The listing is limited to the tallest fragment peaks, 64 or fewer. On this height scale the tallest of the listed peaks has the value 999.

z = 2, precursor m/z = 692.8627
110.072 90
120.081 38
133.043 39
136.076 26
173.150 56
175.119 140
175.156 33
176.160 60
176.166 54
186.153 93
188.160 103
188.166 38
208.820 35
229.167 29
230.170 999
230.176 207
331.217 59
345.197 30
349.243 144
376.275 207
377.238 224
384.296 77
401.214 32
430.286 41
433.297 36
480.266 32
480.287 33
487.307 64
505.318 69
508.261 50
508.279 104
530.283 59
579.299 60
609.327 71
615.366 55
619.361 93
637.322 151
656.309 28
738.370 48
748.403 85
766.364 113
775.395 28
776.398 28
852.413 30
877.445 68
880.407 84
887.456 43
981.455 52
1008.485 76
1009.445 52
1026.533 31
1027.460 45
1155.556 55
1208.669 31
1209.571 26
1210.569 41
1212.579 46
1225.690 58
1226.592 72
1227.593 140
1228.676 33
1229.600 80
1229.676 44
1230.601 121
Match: [+229.1629]-FMEENEK[+229.1629]
Reliability: 99%
Alternatives: nothing close
Mods: a TMT 6/10/11-plex tag on the N-terminus and a TMT 6/10/11-plex tag on K7
Chemical formula: C55[13C]8H99N11[15N]2O19S
Calculated mass: 1383.7110 Da
Matched intensity: 53%
Backbone bonds with an ion: 6 of 6
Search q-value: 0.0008
Protein: B-cell receptor-associated protein 29 (BCAP29, Q9UHQ4)
Protein's organism: Homo sapiens
Precursor neutral mass: 1383.711 Da
Residues the ladder does not order: none
Interpreted peaks: 376.275 -> y1; 505.318 -> y2; 619.361 -> y3; 748.403 -> y4; 877.445 -> y5; 1008.485 -> y6; 377.238 -> b1; 508.279 -> b2; 637.322 -> b3; 766.364 -> b4; 880.407 -> b5; 1009.445 -> b6; 487.307 -> y2-18; 349.243 -> a1; 480.287 -> a2; 609.327 -> a3; 738.370 -> a4; 852.413 -> a5; 981.455 -> a6; 120.081 -> Imm-F; 230.170 -> whole tag

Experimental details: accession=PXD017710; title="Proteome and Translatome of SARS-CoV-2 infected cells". Source species: Homo sapiens. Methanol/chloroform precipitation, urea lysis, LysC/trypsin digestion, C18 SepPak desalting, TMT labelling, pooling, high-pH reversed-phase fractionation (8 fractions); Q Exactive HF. Conditions of this sample: run type: fraction series; material: cells; fraction: 3. The proteins were cleaved with trypsin. Acquired on Q Exactive HF with HCD.